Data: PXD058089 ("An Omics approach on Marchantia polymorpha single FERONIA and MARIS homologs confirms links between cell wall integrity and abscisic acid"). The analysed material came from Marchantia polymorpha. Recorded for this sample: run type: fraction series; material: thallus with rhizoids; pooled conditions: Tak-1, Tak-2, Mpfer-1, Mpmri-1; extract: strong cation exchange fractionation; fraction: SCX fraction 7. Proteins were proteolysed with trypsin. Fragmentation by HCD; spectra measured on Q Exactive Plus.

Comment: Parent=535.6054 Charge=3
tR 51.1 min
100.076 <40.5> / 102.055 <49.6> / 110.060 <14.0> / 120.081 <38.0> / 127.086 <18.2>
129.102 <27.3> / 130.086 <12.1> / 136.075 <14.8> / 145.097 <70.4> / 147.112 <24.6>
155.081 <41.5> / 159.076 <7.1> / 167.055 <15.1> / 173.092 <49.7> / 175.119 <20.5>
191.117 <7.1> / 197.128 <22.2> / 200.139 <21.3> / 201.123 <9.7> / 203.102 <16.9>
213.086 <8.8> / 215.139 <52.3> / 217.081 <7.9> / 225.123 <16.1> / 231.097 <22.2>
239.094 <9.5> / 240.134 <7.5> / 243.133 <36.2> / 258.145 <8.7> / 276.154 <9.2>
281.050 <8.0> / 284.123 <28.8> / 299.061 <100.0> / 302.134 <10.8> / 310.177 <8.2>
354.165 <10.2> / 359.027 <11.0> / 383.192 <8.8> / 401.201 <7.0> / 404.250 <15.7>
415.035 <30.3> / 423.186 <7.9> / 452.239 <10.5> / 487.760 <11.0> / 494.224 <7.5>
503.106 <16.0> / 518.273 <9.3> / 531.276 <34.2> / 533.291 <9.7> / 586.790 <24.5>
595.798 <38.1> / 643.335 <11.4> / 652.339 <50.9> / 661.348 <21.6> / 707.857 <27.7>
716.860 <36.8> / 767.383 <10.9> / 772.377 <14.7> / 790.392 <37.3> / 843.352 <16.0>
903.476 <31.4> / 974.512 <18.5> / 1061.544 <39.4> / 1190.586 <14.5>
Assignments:
immonium E 102.055
y1-H2O 129.102
y1-NH3 130.086
a2 145.097
y1 147.112
b2-H2O 155.081
int SA 159.076
b2 173.092
int TE-CO 203.102
int TE-H2O 213.086
int EL-CO 215.139
int ES 217.081
int EL-H2O 225.123
int TE 231.097
int EL 243.133
y2-H2O 258.145
y2 276.154
b3-H2O 284.123
b3 302.134
int LESA 401.201
y3 404.250
y7²⁺ 452.239
y8²⁺ 487.760
y9²⁺ 531.276
y4 533.291
y10-H2O²⁺ 586.790
y10²⁺ 595.798
y5-H2O 643.335
y11²⁺ 652.339
y5 661.348
y12-H2O²⁺ 707.857
y12²⁺ 716.860
y13²⁺ 767.383
y6-H2O 772.377
y6 790.392
y7 903.476
y8 974.512
y9 1061.544
y10 1190.586
Putative peptide: ATELESALEQEKEK, probability 99%
Mods: none
Chemical formula: C67H113N17O28
Calculated mass: 1603.7941 Da
Error: +0.2 ppm
Explained intensity: 67%
Protein: Uncharacterized protein (AXG93_2189s1310, A0A176WQV7)
Location: 216-229
Observed mass: 1603.794 Da
Residues whose order the peaks leave open: none